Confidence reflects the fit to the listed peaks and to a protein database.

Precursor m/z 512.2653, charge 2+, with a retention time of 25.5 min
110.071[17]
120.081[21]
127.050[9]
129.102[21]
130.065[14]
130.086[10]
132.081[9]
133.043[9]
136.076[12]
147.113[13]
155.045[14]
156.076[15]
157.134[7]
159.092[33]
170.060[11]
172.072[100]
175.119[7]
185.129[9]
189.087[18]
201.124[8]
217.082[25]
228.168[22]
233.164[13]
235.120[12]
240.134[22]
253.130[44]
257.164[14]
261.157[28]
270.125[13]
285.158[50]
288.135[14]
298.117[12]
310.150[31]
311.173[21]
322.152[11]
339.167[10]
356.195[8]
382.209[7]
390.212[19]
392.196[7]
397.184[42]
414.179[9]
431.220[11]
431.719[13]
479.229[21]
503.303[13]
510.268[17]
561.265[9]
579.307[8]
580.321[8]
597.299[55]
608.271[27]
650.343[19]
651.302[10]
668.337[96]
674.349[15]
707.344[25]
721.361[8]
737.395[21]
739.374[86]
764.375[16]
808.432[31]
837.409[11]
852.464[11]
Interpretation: GNLAASLSGPH, very high, 99%
Calculated monoisotopic mass: 1022.5145 Da | Error: +1.5 ppm | Share of listed intensity explained: 49% | Protein: Superoxide dismutase [Cu-Zn] (SOD3, A0A9L0SUY6) | Position in protein: 217-227 | Organism: Equus caballus | Precursor neutral mass: 1022.516 Da | Peptide ends: one end was not made by the enzyme
Labelled peaks:
156.076 y1
253.130 y2
310.150 y3
397.184 y4
510.268 y5
597.299 y6
668.337 y7
739.374 y8
852.464 y9
172.072 b2
285.158 b3
356.195 b4
235.120 y2-H2O
721.361 y8-H2O
155.045 b2-NH3
339.167 b4-NH3
257.164 a3
157.134 internal LA-CO
185.129 internal LA
201.124 internal SL
110.071 imm H

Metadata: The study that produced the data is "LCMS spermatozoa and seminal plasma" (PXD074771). This one is from Equus caballus. Recorded for this sample: material: seminal plasma. Peptides were generated by digestion with trypsin. Setup: Q Exactive HF, HCD.